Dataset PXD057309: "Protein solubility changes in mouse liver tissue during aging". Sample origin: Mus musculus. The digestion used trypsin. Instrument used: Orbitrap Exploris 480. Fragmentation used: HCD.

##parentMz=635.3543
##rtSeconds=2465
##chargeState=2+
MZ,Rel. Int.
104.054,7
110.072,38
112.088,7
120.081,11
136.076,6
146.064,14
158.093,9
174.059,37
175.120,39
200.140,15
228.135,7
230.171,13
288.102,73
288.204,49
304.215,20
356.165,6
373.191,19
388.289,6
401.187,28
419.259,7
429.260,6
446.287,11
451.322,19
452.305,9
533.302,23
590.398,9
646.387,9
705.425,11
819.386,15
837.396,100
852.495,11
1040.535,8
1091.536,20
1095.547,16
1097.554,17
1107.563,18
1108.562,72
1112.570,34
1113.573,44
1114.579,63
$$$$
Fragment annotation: y1 451.322 | b1 174.059 | b2 288.102 | b3 401.187 | b6 819.386 | y2-NH3 590.398 | y3-NH3 705.425 | y4-NH3 852.495 | a1 146.064 | a3 373.191 | immonium M 104.054 | immonium R-NH3 112.088 | immonium F 120.081
Suggested sequence: (ac)-MNIFDRK(tmtpro), 0.95
Monoisotopic mass: 1268.6872 Da | Precursor mass error: +5.4 ppm | Matched intensity: 28% | Cleavages seen: 4 of 6 | From protein: Bax inhibitor 1 (Tmbim6, Q9D2C7) | Observed mass: 1268.694 Da | Order not fixed by the main ion series: F4-R6